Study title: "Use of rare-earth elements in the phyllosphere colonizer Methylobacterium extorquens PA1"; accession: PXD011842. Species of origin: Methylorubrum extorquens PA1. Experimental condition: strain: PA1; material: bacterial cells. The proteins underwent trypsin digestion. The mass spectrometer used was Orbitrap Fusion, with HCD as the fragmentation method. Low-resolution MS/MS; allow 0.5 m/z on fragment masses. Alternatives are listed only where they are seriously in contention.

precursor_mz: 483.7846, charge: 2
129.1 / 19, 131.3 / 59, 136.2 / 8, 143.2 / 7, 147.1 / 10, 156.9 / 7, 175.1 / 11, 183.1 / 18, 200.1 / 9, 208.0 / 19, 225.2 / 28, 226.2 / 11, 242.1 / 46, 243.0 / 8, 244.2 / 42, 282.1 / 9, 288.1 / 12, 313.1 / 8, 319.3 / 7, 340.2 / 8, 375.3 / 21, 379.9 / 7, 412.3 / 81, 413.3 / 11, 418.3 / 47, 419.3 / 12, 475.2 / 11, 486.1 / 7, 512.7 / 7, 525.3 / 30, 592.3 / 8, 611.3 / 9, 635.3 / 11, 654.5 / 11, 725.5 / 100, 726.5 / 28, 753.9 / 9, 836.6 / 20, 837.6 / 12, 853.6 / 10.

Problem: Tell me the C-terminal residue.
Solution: Lysine (K).

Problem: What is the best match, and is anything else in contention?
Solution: LQAELPAPK
ID confidence: 99%

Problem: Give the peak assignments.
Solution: 725.5 [y7], 412.3 [y4], 418.3 [y8-H2O(2+)], 242.1 [b2], 244.2 [y2], 525.3 [y5], 225.2 [b2-NH3], 726.5 [y7 13C], 836.6 [y8-NH3], 129.1 [y1-H2O], 837.6 [y8-NH3 13C], 654.5 [y6], 413.3 [y4 13C], 635.3 [b6-NH3], 853.6 [y8], 147.1 [y1], 313.1 [b3]

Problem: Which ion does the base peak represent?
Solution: m/z: 725.5 | Ion: y7 | Description: the last 7 residues (AELPAPK), charge 1+

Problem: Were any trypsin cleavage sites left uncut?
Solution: None.

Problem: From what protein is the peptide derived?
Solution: Manganese catalase (cat, A0A1S1P8D3), residues 8 to 16.

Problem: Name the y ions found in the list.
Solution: y1, y2, y4, y5, y6, y7 and y8.